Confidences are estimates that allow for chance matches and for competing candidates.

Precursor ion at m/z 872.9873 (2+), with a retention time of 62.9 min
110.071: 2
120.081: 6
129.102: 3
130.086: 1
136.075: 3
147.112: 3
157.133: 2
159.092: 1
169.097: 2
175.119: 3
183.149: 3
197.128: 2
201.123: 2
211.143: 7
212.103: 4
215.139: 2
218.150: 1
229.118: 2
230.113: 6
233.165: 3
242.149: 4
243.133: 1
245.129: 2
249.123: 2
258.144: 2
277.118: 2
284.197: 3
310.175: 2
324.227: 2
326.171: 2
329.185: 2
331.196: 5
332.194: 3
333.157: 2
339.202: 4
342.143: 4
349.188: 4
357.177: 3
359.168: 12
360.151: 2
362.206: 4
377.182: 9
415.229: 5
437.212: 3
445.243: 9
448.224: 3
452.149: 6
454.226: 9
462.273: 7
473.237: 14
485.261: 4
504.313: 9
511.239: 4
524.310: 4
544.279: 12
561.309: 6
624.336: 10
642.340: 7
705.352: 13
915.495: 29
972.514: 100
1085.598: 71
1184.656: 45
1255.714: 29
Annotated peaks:
120.081  imm(F)
129.102  y1-18
130.086  y1-17
147.112  y1
183.149  int(PL-28)
201.123  y2-17
211.143  int(PL)
212.103  b2-18
218.150  y2
229.118  int(DI)
230.113  b2
242.149  int(LQ)
245.129  int(IM)
249.123  int(TF)
284.197  int(IAV)
332.194  int(FIA)
339.202  int(PLQ)
349.188  y3
357.177  int(LQD)
359.168  b3-18
360.151  b3-17
362.206  int(TFI)
377.182  b3
445.243  y4-17
454.226  int(PLQD)
462.273  y4
473.237  b4-17
544.279  b5-17
705.352  y6
915.495  y8
972.514  y9
1085.598  y10
1184.656  y11
1255.714  y12
Putative peptide: QTFIAVLGPLQDIMAK
Estimated confidence: 0.99
Other contenders: none found
Modifications: none
Elemental formula: C80H133N19O22S
Monoisotopic mass: 1743.9593 Da
Mass error: +0.4 ppm
Matched intensity: 81%
Bonds covered: 12 of 15
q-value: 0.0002

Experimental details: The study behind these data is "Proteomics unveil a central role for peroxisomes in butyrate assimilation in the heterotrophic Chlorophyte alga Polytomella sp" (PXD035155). Sample organism: Polytomella sp. SAG 198.80. Sample conditions: strain: SAG 198.80; material: cells; medium: HAP medium with acetate (1 gC/L); time: exponential growth phase. The proteins were cleaved with trypsin. Tandem mass spectra were obtained on Q Exactive HF.